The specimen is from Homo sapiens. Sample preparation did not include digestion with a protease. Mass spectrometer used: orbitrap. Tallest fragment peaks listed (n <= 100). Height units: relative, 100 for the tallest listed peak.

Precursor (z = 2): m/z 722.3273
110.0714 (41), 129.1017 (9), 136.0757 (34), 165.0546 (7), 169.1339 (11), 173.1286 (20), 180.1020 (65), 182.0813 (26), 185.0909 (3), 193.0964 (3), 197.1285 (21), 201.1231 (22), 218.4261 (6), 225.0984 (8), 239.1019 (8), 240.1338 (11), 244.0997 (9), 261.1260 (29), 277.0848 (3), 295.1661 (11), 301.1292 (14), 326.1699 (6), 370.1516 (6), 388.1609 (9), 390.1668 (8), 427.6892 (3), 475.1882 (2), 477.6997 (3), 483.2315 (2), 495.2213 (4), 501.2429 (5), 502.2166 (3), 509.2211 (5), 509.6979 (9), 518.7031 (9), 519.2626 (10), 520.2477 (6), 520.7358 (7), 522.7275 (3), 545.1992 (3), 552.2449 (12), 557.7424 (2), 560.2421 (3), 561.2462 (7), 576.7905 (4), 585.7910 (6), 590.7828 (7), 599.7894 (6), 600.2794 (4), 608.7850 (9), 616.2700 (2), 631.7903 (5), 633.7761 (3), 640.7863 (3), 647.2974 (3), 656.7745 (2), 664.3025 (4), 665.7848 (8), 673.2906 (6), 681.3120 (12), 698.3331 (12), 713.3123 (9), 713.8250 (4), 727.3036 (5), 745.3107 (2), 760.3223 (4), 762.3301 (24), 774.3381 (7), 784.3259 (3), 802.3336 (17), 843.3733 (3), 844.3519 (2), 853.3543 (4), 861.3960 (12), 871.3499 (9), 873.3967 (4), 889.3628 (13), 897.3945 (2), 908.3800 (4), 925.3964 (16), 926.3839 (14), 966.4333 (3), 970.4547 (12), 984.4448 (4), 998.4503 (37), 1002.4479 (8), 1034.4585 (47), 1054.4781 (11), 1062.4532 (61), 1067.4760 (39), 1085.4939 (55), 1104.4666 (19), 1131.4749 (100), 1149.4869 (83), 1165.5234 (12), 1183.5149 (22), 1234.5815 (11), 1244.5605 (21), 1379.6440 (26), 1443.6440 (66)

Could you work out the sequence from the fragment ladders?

The precursor sits at m/z 722.3273 with charge 2+, so the neutral mass is 1442.640 Da.

For the y series, read from the C-terminus and start from water plus a proton (19.018):
y1 182.0813: +163.0635 = Y
y2 295.1661: +113.0848 = L/I
y4 519.2626: +224.0965 = perhaps H + S (order unknown)
y 926.3839: +407.1213 = unidentified residues
y 1054.4781: +128.0942 = K
y 1183.5149: +129.0368 = E
The whole peptide (MH+) lies 260.13 above the last y ion, matching perhaps L/I + M(+15.99), or P + Y (order unknown)

Take a proton (1.007) as the start and read the b series from the N-terminus:
b2 261.1260: +260.1187 = perhaps L/I + M(+15.99), or P + Y (order unknown)
b3 390.1668: +129.0408 = E
b5 647.2974: +257.1306 = perhaps A + W, or E + K, or R + T (order unknown)
b6 762.3301: +115.0327 = D
b7 925.3964: +163.0663 = Y
b8 1062.4532: +137.0568 = H
b9 1149.4869: +87.0337 = S
Delta (MH+ - H2O - last b): 276.15 = perhaps L/I + Y (order unknown)

The complement of y 926.3839 lies 129.03 from b 647.2974: E

Combined: [260.1187]EKEDYHSLY. These steps give only the mass of each gap. Mass does not tell L from I, so L stands for either.

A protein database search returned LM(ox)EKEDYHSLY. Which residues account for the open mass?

260.1187 Da is LM(ox), whose residues add up to 260.119.
Calculated mass 1442.639 Da; observed 1442.640 Da.

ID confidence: high
Peak annotations: 110.0714 is Imm-H, 136.0757 is Imm-Y, 173.1286 is int SL-CO, 182.0813 is y(1), 197.1285 is b(2)-CH4SO, 201.1231 is int SL, 225.0984 is int HS, 261.1260 is b(2), 277.0848 is int M(ox)E, 295.1661 is y(2), 301.1292 is int YH, 326.1699 is b(3)-CH4SO, 370.1516 is int YHS-H2O, 388.1609 is int YHS, 390.1668 is b(3), 501.2429 is b(4)-NH3, 502.2166 is int EKED, 519.2626 is y(4), 522.7275 is b(8)-H2O++, 545.1992 is int EDYH, 631.7903 is b(10)++, 647.2974 is b(5), 656.7745 is y(10)-H2O++, 664.3025 is y(5)-H2O, 665.7848 is y(10)++, 698.3331 is b(6)-CH4SO, 713.3123 is precursor-H2O++, 713.8250 is precursor-NH3++, 745.3107 is b(6)-NH3, 762.3301 is b(6), 861.3960 is b(7)-CH4SO, 897.3945 is a(7), 908.3800 is b(7)-NH3, 925.3964 is b(7), 926.3839 is y(7), 998.4503 is b(8)-CH4SO, 1034.4585 is a(8), 1054.4781 is y(8), 1062.4532 is b(8), 1085.4939 is b(9)-CH4SO, 1131.4749 is b(9)-H2O, 1149.4869 is b(9), 1165.5234 is y(9)-H2O, 1183.5149 is y(9), 1244.5605 is b(10)-H2O, 1443.6440 is precursor